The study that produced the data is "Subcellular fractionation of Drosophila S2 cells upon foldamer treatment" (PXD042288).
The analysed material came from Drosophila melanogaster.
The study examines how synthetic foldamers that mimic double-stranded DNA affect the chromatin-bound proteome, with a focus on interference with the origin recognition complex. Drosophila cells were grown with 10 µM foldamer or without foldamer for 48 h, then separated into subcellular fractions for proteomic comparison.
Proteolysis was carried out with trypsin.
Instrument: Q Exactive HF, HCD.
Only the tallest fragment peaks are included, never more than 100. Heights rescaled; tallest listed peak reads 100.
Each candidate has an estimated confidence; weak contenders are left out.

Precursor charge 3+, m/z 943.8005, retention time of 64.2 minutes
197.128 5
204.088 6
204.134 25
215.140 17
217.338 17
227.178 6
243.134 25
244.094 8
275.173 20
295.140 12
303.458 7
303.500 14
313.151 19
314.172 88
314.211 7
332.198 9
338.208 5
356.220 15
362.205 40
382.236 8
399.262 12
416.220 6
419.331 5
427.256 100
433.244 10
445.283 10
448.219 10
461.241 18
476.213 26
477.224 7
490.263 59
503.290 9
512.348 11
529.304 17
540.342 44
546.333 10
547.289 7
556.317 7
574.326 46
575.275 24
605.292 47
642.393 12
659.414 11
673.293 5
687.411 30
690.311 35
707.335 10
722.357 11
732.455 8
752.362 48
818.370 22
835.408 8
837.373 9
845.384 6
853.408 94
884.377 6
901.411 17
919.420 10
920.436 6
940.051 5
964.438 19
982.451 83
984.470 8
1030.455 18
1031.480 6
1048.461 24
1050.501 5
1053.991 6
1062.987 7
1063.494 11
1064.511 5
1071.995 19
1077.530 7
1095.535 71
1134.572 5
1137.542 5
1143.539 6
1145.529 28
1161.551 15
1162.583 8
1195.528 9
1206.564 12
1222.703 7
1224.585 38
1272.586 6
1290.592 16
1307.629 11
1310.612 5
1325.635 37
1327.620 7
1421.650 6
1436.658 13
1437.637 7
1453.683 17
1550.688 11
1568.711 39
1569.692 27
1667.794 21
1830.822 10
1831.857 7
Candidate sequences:
1. AIEILFPSQYVDQTELETFDGASAGK (confidence 99%)
Molecular formula: C127H193N29O44
Error: +1.4 ppm
Explained intensity: 69%
Bond coverage: 19 of 25
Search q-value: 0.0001
Source protein: Hydroxymethylglutaryl-CoA synthase (Hmgs, Q7K4Q9)
Protein positions: 13-38
Observed mass: 2828.380 Da
Fragment ions:
y2: 204.134
int(IE-CO): 215.140
int(IL): 227.178
int(IE): 243.134
int(DQ): 244.094
y3: 275.173
int(PSQ-H2O): 295.140
int(PSQ): 313.151
b3: 314.172
int(IEI-H2O): 338.208
int(IEI): 356.220
y4: 362.205
a4: 399.262
y5-NH3: 416.220
b4: 427.256
y5: 433.244
int(PSQY): 476.213
y6: 490.263
int(EILF): 503.290
a5: 512.348
b5: 540.342
y7: 605.292
a6: 659.414
b6: 687.411
int(PSQYVD): 690.311
y8: 752.362
y9-H2O: 835.408
y9: 853.408
y10-H2O: 964.438
y10: 982.451
y20-H2O(2+): 1062.987
y20-NH3(2+): 1063.494
y20(2+): 1071.995
y11-H2O: 1077.530
y11: 1095.535
y21(2+): 1145.529
y12-H2O: 1206.564
y12: 1224.585
y13-H2O: 1307.629
y13: 1325.635
y14-NH3: 1436.658
y14: 1453.683
y15-H2O: 1550.688
y15: 1568.711
y16: 1667.794